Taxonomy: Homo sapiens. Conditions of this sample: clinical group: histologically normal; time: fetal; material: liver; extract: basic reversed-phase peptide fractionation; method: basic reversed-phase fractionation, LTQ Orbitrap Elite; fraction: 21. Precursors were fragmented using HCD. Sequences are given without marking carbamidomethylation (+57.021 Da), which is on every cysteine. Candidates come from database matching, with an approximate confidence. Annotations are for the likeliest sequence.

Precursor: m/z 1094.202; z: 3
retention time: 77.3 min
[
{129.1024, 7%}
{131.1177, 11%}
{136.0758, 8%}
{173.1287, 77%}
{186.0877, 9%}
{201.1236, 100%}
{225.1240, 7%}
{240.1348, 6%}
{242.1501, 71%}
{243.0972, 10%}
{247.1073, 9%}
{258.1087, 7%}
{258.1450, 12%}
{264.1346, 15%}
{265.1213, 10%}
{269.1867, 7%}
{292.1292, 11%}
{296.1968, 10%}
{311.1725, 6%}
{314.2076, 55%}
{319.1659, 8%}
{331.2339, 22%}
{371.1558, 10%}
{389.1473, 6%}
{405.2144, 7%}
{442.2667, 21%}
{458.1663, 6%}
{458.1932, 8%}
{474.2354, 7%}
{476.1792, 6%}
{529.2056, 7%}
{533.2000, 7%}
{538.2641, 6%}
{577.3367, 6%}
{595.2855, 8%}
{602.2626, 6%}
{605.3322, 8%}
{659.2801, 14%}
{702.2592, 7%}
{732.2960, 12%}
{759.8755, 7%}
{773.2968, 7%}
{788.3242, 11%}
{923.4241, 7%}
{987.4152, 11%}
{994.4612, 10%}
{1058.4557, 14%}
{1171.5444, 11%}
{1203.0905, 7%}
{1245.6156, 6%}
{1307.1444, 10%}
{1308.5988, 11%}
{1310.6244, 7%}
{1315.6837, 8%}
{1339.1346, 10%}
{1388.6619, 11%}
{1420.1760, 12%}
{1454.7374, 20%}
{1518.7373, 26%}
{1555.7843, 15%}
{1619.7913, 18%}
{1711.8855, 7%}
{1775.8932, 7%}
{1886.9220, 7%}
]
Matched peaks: y2 265.12 | y5 602.26 | y6 659.28 | y7 788.32 | y9 987.42 | y10 1058.46 | y11 1171.54 | y12 1308.60 | y14 1518.74 | y14++ 759.88 | y15 1619.79 | y17 1775.89 | y28++ 1420.18 | b2 201.12 | b3 314.21 | b4 442.27 | b5 605.33 | y5-CH4SO 538.26 | y6-CH4SO 595.29 | y9-CH4SO 923.42 | y10-CH4SO 994.46 | y14-CH4SO 1454.74 | y15-CH4SO 1555.78 | y17-CH4SO 1711.89 | y18-NH3 1886.92 | b3-H2O 296.20 | a2 173.13 | a5 577.34 | internal AN 186.09 | internal GVT-H2O 240.13 | internal LQ 242.15 | internal QE 258.11 | internal GVT 258.15 | internal QY-CO 264.13 | internal QY 292.13 | internal LQY 405.21 | imm(Y) 136.08
Sequences that fit:
1) SLLQYGGSANAESVQGVTPLHLAAQEGHAEM(ox)V (confidence 90%)
PTMs: oxidation on M31; Calculated monoisotopic mass: 3279.5830 Da; Share of listed intensity explained: 74%; Cleavages seen: 15 of 31; Protein: Ankyrin-1 (ANK1, P16157); Residues: 620-651; Organism: Homo sapiens; Neutral mass: 3279.584 Da; Stretches of unproven order: S1-L2, G6-Q15, G16-V17, P19-L20, A24-Q25, H28-E30, M31-V32